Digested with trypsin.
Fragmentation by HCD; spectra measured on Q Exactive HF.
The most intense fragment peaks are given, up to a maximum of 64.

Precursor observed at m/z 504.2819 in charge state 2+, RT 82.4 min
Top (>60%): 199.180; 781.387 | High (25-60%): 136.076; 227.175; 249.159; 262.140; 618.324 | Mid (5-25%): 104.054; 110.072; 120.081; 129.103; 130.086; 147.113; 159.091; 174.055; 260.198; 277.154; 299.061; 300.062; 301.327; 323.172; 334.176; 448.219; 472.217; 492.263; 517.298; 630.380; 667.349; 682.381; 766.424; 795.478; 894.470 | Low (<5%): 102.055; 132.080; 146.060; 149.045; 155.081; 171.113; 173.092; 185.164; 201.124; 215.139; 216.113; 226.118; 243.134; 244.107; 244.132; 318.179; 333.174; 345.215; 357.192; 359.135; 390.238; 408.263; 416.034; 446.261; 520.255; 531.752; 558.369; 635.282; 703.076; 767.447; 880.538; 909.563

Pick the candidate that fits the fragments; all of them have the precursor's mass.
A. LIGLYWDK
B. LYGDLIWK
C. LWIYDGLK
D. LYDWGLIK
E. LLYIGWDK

The peptide is LLYIGWDK (E). Matched ions (b and y): 6 for A, 4 for B, 3 for C, 5 for D and 8 for E.

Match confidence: very strong, 99%
Fragment assignments:
- y1-H2O, 129.103
- y1-NH3, 130.086
- imm. Y, 136.076
- y1, 147.113
- imm. W, 159.091
- internal IG, 171.113
- a2, 199.180
- internal GW-CO, 216.113
- b2, 227.175
- internal GW, 244.107
- y2-H2O, 244.132
- internal LY-CO, 249.159
- y2, 262.140
- internal LY, 277.154
- internal YIG, 334.176
- internal IGW, 357.192
- internal GWD, 359.135
- b3, 390.238
- y3, 448.219
- internal IGWD, 472.217
- internal YIGW, 520.255
- y5, 618.324
- y6, 781.387
- y7, 894.470